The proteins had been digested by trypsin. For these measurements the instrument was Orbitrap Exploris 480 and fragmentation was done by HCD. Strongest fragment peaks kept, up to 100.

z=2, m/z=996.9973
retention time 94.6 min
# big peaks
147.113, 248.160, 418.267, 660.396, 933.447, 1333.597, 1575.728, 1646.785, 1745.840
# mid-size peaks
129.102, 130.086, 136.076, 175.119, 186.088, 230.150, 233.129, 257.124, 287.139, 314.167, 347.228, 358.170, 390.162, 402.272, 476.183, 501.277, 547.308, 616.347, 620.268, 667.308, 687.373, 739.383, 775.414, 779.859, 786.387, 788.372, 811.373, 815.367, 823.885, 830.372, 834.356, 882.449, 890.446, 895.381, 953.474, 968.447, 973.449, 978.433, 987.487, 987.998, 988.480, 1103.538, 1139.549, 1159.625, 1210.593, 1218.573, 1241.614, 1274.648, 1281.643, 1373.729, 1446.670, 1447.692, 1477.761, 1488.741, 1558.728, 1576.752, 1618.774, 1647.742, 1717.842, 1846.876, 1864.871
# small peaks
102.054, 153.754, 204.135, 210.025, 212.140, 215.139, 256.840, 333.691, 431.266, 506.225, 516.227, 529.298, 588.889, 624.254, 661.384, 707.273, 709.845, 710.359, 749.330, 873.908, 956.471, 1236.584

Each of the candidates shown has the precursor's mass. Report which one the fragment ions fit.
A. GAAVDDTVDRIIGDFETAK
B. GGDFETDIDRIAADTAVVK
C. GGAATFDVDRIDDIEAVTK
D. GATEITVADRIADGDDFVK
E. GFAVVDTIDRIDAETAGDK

Selected: C, GGAATFDVDRIDDIEAVTK.

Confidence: secure
Fragment annotation:
| m/z | ion |
|---|---|
| 248.16 | y2 |
| 1745.84 | b17 |
| 1333.60 | b13 |
| 1646.79 | b16 |
| 147.11 | y1 |
| 418.27 | y4 |
| 1575.73 | b15 |
| 660.40 | y6 |
| 347.23 | y3 |
| 988.00 | precursor-H2O²⁺ |
| 1218.57 | b12 |
| 129.10 | y1-H2O |
| 1446.67 | b14 |
| 788.37 | b15²⁺ |
| 230.15 | y2-H2O |
| 547.31 | y5 |
| 988.48 | precursor-NH3²⁺ |
| 1159.63 | y10 |
| 775.41 | y7 |
| 358.17 | b5 |
| 130.09 | y1-NH3 |
| 823.89 | b16²⁺ |
| 1558.73 | b15-NH3 |
| 1103.54 | b11 |
| 779.86 | b15-NH3²⁺ |
| 667.31 | b13²⁺ |
| 186.09 | b3 |
| 1717.84 | a17 |
| 620.27 | b7 |
| 1846.88 | b18 |
| 890.45 | y8 |
| 834.36 | b9 |
| 687.37 | y12²⁺ |
| 973.45 | b10-NH3 |
| 1373.73 | y12 |
| 815.37 | b16-NH3²⁺ |
| 1274.65 | y11 |
| 1618.77 | y14-NH3 |
| 1488.74 | y13 |
| 257.12 | b4 |
| 529.30 | y5-H2O |
| 102.05 | imm(E) |
Likely co-fragmented peptide: VDVSDPVAAWAEHNANLGK/2 at m/z 997.00, with y2 204.14, b5 516.23, y9 953.47, y11 1210.59, y14 1477.76